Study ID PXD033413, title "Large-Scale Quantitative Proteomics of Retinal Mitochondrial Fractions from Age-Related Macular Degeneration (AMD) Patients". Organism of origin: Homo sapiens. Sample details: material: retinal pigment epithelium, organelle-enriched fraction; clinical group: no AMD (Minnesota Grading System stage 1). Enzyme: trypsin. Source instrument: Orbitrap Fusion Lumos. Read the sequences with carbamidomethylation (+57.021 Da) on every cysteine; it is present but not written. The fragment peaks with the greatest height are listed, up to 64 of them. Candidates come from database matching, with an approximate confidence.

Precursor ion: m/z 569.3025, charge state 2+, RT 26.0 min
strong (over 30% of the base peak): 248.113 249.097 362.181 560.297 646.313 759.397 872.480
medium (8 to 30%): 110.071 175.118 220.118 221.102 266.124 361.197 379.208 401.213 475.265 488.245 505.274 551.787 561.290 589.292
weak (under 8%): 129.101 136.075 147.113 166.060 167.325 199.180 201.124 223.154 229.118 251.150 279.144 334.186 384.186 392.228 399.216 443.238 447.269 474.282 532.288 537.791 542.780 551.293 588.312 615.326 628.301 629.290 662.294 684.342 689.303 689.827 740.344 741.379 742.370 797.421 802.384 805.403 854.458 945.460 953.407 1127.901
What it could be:
1) QHLLGTSPER [very high, 99%]
Modifications: none | Chemical formula: C48H80N16O16 | Monoisotopic mass: 1136.5938 Da | Precursor mass error: -3.0 ppm | Source protein: Protein THEM6 (THEM6, Q8WUY1) | Precursor neutral mass: 1136.590 Da
Fragment matches: 175.12 y1 | 401.21 y3 | 488.25 y4 | 589.29 y5 | 646.31 y6 | 759.40 y7 | 872.48 y8 | 505.27 y9(2+) | 266.12 b2 | 379.21 b3 | 384.19 y3-NH3 | 628.30 y6-H2O | 629.29 y6-NH3 | 742.37 y7-NH3 | 248.11 b2-H2O | 249.10 b2-NH3 | 361.20 b3-H2O | 362.18 b3-NH3 | 474.28 b4-H2O | 475.27 b4-NH3 | 532.29 b5-NH3 | 560.30 prec-H2O(2+) | 223.15 internal HL-CO | 251.15 internal HL | 110.07 immonium H